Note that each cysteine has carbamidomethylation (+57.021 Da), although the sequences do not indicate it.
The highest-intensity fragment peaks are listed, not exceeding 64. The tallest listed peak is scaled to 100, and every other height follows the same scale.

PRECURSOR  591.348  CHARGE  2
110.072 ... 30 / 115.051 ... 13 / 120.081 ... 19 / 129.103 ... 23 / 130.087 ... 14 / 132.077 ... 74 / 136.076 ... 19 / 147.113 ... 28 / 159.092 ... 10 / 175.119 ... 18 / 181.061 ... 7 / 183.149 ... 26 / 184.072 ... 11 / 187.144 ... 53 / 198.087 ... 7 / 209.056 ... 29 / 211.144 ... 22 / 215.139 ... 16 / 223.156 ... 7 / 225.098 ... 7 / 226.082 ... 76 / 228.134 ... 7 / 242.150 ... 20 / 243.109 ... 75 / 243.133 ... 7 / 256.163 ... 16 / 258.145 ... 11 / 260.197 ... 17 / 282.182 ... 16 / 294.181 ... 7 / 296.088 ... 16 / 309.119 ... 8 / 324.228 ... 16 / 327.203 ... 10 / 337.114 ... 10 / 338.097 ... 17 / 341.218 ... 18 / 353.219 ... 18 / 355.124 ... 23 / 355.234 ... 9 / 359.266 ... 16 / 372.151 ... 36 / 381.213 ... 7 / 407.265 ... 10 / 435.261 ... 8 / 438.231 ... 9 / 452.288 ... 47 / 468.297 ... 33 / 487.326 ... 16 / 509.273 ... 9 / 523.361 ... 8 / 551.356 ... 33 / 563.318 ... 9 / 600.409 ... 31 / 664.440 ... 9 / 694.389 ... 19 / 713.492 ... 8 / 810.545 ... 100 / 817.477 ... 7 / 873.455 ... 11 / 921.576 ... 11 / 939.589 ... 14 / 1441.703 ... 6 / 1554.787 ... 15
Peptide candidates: {"NQEPILQVLK": "99%"}
Mods: none
Share of listed intensity explained: 48%
Bond coverage: 8 of 9
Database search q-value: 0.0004
Ion assignments: y1 at 147.11; y2 at 260.20; y3 at 359.27; y4 at 487.33; y5 at 600.41; y6 at 713.49; y7 at 810.55; y8 at 939.59; b2 at 243.11; b3 at 372.15; y1-18 at 129.10; y1-17 at 130.09; y8-18 at 921.58; b2-18 at 225.10; b2-17 at 226.08; b3-17 at 355.12; int PIL at 324.23; int LQV at 341.22; int ILQ at 355.23; int PILQ at 452.29; int PILQV at 551.36; int PILQVL at 664.44

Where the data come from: The study covers Spodoptera frugiperda and Trichoplusia ni. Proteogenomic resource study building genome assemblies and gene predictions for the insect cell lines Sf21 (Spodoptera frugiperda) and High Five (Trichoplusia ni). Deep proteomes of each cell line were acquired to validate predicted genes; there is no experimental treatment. Experimental condition: strain: Sf21; material: cells; extract: tryptic peptides, high pH reversed-phase prefractionated; method: MaxQuant Andromeda peak list, HCD FTMS. Protein digestion was performed with trypsin. Processing: isotope clusters collapsed and converted to charge 1; other peaks left as measured.